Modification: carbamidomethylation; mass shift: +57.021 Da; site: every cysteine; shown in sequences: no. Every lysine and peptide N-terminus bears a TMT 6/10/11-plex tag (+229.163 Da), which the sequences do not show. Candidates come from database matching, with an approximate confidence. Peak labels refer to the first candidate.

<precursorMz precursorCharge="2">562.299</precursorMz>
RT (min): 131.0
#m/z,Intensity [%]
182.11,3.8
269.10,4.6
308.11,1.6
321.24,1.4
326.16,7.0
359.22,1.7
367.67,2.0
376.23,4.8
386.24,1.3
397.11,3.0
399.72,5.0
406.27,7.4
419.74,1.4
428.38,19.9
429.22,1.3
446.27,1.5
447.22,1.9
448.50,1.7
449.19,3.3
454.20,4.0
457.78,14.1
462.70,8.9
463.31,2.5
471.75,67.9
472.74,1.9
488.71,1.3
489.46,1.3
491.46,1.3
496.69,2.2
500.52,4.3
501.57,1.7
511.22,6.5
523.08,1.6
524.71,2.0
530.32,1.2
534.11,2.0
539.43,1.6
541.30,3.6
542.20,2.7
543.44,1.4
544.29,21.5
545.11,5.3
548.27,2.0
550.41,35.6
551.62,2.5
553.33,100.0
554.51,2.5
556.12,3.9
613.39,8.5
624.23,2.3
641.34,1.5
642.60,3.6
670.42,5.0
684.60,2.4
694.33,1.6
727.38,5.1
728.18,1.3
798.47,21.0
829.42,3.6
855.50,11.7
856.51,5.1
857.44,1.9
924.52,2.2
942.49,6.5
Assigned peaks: 182.11 = y1 +Y, 269.10 = y2 +S, 326.16 = y3 +G, 397.11 = y4 +A, 454.20 = y5 +G, 511.22 = y6 +G, 624.23 = y7 +I, 613.39 = b4, 670.42 = b5 +G, 727.38 = b6 +G, 798.47 = b7 +A, 855.50 = b8 +G, 942.49 = b9 +S, 924.52 = b9-H2O, 553.33 = parent-H2O(2+), 856.51 = b8 M+1
Putative peptide: GVNIGGAGSY
Confidence: 0.99
Mods: only the fixed ones
Elemental formula: C46[13C]4H79N12[15N]O16
Monoisotopic mass: 1122.5872 Da
Intensity explained: 42%
Cleavages seen: 7 of 9
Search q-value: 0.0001
Measured neutral mass: 1122.583 Da
Termini: one end was not made by the enzyme

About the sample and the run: The origin of the sample is Rattus norvegicus. Cleaved with trypsin. Which instrument and fragmentation? Orbitrap Fusion Lumos and CID. The fragment scans are low resolution (about ±0.5 m/z).